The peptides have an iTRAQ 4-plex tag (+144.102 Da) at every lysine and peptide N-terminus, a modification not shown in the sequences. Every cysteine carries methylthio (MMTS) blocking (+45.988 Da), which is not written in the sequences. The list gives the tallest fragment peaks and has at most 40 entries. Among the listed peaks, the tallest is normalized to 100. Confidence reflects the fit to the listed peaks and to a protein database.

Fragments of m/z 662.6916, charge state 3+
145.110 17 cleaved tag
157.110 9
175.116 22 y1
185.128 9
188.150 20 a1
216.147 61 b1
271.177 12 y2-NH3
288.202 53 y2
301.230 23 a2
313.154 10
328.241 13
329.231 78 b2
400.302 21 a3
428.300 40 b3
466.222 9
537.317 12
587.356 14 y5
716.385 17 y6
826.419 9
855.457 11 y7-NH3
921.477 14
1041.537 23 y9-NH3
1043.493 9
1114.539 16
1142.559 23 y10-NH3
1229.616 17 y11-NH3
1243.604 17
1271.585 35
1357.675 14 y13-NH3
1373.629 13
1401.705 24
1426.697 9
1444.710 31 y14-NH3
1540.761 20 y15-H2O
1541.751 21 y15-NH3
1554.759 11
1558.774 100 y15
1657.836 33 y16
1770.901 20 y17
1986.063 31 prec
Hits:
- AIVPSGASTGEREAVELR [90%]
Mods: only the fixed ones; Elemental formula: C81[13C]3H144N25[15N]O29; Share of listed intensity explained: 77%; Backbone bonds with an ion: 7 of 17; From protein: Enolase (eno, B5EPM7); Protein's organism: Acidithiobacillus ferrooxidans; Precursor neutral mass: 1985.053 Da

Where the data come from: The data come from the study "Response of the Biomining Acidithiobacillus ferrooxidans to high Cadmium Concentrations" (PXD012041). Sample origin: Acidithiobacillus ferrooxidans ATCC 53993. Sample details: strain: ATCC 53993; material: cells; itraq mix: control (114), adapted to 100 mM CdSO4 (115), 60 min shock in 75 mM CdSO4 (116). Peptides were produced with trypsin as the protease. MS instrument: TripleTOF 5600.